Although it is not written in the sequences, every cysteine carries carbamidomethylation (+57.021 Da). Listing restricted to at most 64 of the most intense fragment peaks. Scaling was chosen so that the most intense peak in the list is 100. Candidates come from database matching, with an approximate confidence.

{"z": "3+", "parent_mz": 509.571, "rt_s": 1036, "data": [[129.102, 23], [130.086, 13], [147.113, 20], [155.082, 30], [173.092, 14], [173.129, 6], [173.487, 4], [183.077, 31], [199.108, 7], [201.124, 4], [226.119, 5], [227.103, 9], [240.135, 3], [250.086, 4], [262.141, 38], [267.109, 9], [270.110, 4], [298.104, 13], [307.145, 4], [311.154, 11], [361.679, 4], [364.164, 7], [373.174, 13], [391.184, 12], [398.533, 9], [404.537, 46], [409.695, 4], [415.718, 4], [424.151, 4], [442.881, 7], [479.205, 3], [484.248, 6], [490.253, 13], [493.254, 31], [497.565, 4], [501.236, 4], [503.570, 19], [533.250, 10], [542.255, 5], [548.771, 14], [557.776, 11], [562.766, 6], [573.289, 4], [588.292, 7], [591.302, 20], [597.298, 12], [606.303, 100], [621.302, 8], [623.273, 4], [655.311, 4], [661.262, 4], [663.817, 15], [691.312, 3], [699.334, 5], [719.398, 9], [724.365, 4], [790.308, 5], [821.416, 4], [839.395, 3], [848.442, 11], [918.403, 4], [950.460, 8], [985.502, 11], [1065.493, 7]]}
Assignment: EADPEHEKTVEDK
How sure: 99%
Mods: none
Formula: C63H99N17O27
Calculated monoisotopic mass: 1525.6896 Da
Intensity explained: 78%
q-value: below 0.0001
Species: Mus musculus
Neutral mass: 1525.691 Da
Interpreted peaks: y1-H2O at 129.102 | y1-NH3 at 130.086 | y1 at 147.113 | a2 at 173.092 | internal TV-CO at 173.129 | b2-H2O at 183.077 | internal PE-CO at 199.108 | internal TV at 201.124 | internal PE at 227.103 | y2 at 262.141 | internal EH at 267.109 | b3-H2O at 298.104 | internal PEH at 364.164 | y3-H2O at 373.174 | y3 at 391.184 | y10^3 at 404.537 | y7-H2O^2 at 415.718 | y11^3 at 442.881 | y8-H2O^2 at 484.248 | y4 at 490.253 | y8^2 at 493.254 | prec-H2O^3 at 503.570 | y9-H2O^2 at 548.771 | y9^2 at 557.776 | y5-H2O at 573.289 | y5 at 591.302 | y10-H2O^2 at 597.298 | y10^2 at 606.303 | internal PEHEK at 621.302 | b6-H2O at 661.262 | y11^2 at 663.817 | y12^2 at 699.334 | y6 at 719.398 | b7-H2O at 790.308 | y7 at 848.442 | b8-H2O at 918.403 | y8 at 985.502

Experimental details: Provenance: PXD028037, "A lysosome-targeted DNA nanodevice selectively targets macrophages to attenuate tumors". The material is from Mus musculus. Enzyme: trypsin. Precursors were fragmented using HCD; instrument: Orbitrap Fusion Lumos.